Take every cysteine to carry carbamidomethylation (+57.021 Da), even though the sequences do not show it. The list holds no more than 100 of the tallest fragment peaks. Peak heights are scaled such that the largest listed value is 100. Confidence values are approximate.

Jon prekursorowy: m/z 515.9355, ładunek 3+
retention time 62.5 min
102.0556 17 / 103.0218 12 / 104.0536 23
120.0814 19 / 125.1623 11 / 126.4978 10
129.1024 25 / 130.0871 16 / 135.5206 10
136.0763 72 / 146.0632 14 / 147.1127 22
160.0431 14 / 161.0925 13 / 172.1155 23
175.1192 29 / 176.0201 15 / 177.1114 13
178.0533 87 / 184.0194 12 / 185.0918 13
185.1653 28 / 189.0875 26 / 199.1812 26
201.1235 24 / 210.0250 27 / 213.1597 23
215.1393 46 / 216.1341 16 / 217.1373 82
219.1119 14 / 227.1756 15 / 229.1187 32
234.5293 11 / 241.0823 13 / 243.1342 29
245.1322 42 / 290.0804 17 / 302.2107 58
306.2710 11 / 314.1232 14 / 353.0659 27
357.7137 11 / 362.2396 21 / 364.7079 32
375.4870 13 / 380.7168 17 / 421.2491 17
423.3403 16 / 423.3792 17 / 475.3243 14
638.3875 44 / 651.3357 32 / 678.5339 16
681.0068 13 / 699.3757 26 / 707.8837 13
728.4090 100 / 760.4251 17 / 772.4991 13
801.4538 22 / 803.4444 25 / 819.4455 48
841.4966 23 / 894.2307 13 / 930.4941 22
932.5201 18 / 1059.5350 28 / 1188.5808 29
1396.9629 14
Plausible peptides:
1) MLLEEEYYLSKK (prob. 99%)
Mods: none; Formula: C71H112N14O22S; Monoisotopic mass: 1544.7796 Da; Precursor error: +3.3 ppm; Backbone bonds with an ion: 10 of 11; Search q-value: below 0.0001; Measured neutral mass: 1544.785 Da
Labelled peaks:
- 217.1373: a2
- 136.0763: imm. Y
- 638.3875: y5
- 245.1322: b2
- 651.3357: y10^2
- 1188.5808: y9
- 1059.5350: y8
- 129.1024: y1-18
- 104.0536: imm. M
- 147.1127: y1
- 930.4941: y7
- 801.4538: y6
- 362.2396: y3
- 102.0556: imm. E
- 130.0871: y1-17
- 475.3243: y4
- 707.8837: y11^2

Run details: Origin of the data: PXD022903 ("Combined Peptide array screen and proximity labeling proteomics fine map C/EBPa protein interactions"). Organism: Homo sapiens. Sample details: strain: NB4; material: cells; extract: neutravidin pulldown of biotinylated proteins; method: BioID, label-free DDA, Q Exactive HF-X. Digestion of the proteins employed trypsin. The method of fragmentation was HCD.